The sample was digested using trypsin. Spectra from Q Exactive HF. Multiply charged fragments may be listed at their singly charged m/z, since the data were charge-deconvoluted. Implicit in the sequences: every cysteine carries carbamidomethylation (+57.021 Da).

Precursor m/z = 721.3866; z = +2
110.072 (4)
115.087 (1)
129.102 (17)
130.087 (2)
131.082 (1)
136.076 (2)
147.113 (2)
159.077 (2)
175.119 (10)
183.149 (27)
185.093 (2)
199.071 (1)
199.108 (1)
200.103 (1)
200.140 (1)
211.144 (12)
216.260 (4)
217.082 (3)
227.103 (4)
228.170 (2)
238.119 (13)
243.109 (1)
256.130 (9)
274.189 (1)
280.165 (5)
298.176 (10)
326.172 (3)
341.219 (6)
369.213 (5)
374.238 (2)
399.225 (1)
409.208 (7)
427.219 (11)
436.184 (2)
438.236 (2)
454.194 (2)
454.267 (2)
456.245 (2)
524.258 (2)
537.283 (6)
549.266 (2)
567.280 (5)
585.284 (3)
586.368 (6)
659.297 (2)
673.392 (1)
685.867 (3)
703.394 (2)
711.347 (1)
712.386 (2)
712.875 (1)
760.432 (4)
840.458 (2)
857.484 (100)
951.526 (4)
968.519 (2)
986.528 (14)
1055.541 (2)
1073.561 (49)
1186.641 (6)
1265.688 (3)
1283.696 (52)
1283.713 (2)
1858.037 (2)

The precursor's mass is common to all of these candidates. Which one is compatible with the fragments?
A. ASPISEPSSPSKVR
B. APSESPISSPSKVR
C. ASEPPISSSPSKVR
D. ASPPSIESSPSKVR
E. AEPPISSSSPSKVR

A, namely ASPISEPSSPSKVR. b and y ions matched: 16 for A, 8 for B, 8 for C, 10 for D and 6 for E.

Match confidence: very high
Fragment assignments: y8 857.484 | y12 1283.696 | y10 1073.561 | int. PI-CO 183.149 | y9 986.528 | b3-H2O 238.119 | int. PI 211.144 | int. PISE 427.219 | y1 175.119 | int. SPI 298.176 | b3 256.130 | a4 341.219 | y11 1186.641 | y10^2+ 537.283 | y5 586.368 | b6-H2O 567.280 | int. SPI-H2O 280.165 | b4 369.213 | y7 760.432 | int. EP 227.103 | b6 585.284 | y13^2+ 685.867 | y12-H2O 1265.688 | int. SE 217.082 | precursor-H2O^2+ 712.386 | y9-H2O 968.519 | int. KV 228.170 | y10-H2O 1055.541 | b2 159.077 | b5 456.245 | b5-H2O 438.236 | int. SP 185.093 | y8-NH3 840.458 | int. EP-CO 199.108 | a2 131.082 | y2 274.189 | precursor-NH3^2+ 712.875 | int. SE-H2O 199.071